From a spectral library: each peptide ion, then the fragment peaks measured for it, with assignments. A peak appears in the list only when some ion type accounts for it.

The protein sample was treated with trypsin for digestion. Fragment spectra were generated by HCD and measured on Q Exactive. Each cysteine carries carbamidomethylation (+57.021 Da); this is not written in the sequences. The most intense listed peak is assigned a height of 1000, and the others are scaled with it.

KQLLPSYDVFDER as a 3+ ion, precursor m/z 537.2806
120.081 = 562 "b2-H2O^2"
136.076 = 1000 "imm(Y)"
175.119 = 403 "y1"
304.162 = 939 "y2"
370.247 = 141 "b3"
419.189 = 345 "y3"
463.182 = 343 "PSYD internal"
483.329 = 605 "b4"
566.257 = 959 "y4"
649.406 = 229 "b6-H2O"
665.326 = 417 "y5"
667.418 = 307 "b6"
780.353 = 566 "y6"
943.412 = 119 "y7"
945.508 = 404 "b8"
1030.451 = 82 "y8"
Conf.: confident, 99%

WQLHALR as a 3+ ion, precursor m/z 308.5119
84.045 = 83 "imm(Q-NH3)"
86.097 = 900 "imm(L/I)"
101.071 = 71 "imm(Q)"
110.072 = 596 "imm(H)"
159.092 = 869 "imm(W)"
175.119 = 518 "y1"
248.653 = 744 "y4^2"
274.635 = 70 "b4-NH3^2"
288.203 = 289 "y2"
302.837 = 279 "precursor-NH3^3"
305.195 = 124 "y5^2"
359.240 = 755 "y3"
360.712 = 1000 "y6-NH3^2"
496.299 = 592 "y4"
Conf.: confident, 99%

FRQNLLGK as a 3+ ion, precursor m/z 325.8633
84.045 = 39 "imm(Q-NH3)"
84.082 = 215 "imm(K-NH3)"
86.097 = 1000 "imm(L/I)"
87.056 = 43 "imm(N)"
101.071 = 38 "imm(Q)"
101.108 = 28 "imm(K)"
112.087 = 13 "imm(R-NH3)"
120.081 = 368 "imm(F)"
129.102 = 282 "y1-H2O"
130.087 = 113 "y1-NH3"
147.113 = 263 "y1"
159.113 = 26 "y3^2"
171.113 = 11 "LG internal"
186.124 = 130 "y2-H2O"
187.108 = 50 "y2-NH3"
204.135 = 630 "y2"
265.130 = 30 "b4-NH3^2"
273.642 = 52 "b4^2"
287.150 = 85 "b2-NH3"
304.176 = 80 "b2"
317.219 = 405 "y3"
330.184 = 26 "b5^2"
404.241 = 23 "a3"
406.241 = 39 "y7-NH3^2"
414.758 = 42 "y7^2"
430.302 = 42 "y4"
432.236 = 103 "b3"
518.286 = 61 "a4"
529.254 = 96 "b4-NH3"
546.279 = 489 "b4"
631.368 = 47 "a5"
642.333 = 32 "b5-NH3"
659.365 = 71 "b5"
Conf.: confident, 99%

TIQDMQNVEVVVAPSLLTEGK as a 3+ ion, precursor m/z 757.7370
187.144 = 315 "a2"
215.139 = 190 "b2"
357.177 = 106 "IQD internal"
422.743 = 249 "y8^2"
434.225 = 136 "y4"
547.311 = 84 "y5"
747.422 = 93 "y7"
831.367 = 136 "b7"
844.478 = 1000 "y8"
915.517 = 514 "y9"
930.432 = 156 "b8"
1014.586 = 445 "y10"
1059.479 = 261 "b9"
1113.655 = 191 "y11"
1158.548 = 177 "b10"
1212.726 = 89 "y12"
Conf.: confident, 99%

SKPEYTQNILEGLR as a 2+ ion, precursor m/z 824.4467
136.076 = 59 "imm(Y)"
171.114 = 27 "GL internal"
175.119 = 99 "y1"
198.124 = 46 "b2-H2O"
199.108 = 70 "b2-NH3"
216.134 = 169 "b2"
227.103 = 159 "PE internal"
300.156 = 28 "LEG internal"
345.224 = 88 "y3"
390.167 = 79 "PEY internal"
474.268 = 61 "y4"
587.353 = 99 "y5"
700.437 = 36 "y6"
707.870 = 71 "y12-H2O^2"
708.371 = 78 "y12-H2O^2 M+1"
716.875 = 1000 "y12^2"
780.924 = 44 "y13^2"
814.481 = 75 "y7"
815.428 = 49 "precursor-H2O^2"
815.924 = 75 "precursor-NH3^2"
942.542 = 81 "y8"
1043.586 = 151 "y9"
1188.637 = 214 "y10-H2O"
1206.650 = 168 "y10"
1335.688 = 64 "y11"
1432.744 = 338 "y12"
Conf.: fairly confident, 90%